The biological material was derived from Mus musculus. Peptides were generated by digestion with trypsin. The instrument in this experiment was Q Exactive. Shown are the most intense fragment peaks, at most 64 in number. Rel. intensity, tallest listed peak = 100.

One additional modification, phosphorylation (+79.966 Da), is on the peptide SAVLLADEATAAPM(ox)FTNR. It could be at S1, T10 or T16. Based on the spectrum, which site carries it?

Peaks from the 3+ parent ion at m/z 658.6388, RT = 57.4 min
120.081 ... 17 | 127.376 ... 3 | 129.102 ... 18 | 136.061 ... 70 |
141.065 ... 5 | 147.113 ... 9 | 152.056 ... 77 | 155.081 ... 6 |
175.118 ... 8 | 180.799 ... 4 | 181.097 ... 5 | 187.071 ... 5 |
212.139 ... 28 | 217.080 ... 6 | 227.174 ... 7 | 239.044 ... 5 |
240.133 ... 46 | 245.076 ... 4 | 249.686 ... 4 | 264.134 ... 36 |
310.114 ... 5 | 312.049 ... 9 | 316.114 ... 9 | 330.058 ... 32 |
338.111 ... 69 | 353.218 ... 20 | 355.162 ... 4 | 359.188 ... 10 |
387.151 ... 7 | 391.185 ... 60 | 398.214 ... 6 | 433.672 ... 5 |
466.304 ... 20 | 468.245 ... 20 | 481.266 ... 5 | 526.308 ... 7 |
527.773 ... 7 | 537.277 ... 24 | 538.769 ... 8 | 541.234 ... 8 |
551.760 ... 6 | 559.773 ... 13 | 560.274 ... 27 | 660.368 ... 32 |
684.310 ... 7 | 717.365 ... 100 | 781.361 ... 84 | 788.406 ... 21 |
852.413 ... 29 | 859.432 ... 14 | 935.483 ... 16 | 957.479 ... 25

The modification is on S1: S(ph)AVLLADEATAAPM(ox)FTNR. The fragment evidence, b2 at 239.044 and b3 at 338.111, agrees with S1 but not with T10. The assignment to S1 agrees with b3 at 338.111, y6²⁺ at 391.185 and y6 at 781.361, while the assignment to T16 does not.

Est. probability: 99%
Labelled peaks: 120.08 is Imm-F; 141.07 is b2-H3PO4; 175.12 is y1; 239.04 is b2; 240.13 is b3-H3PO4; 310.11 is a3; 316.11 is internal ADE; 338.11 is b3; 353.22 is b4-H3PO4; 359.19 is y6-CH4SO²⁺; 387.15 is internal ADEA; 391.19 is y6²⁺; 466.30 is b5-H3PO4; 537.28 is y4; 684.31 is y5; 717.37 is y6-CH4SO; 781.36 is y6; 788.41 is y7-CH4SO; 852.41 is y7; 859.43 is y16-H2O²⁺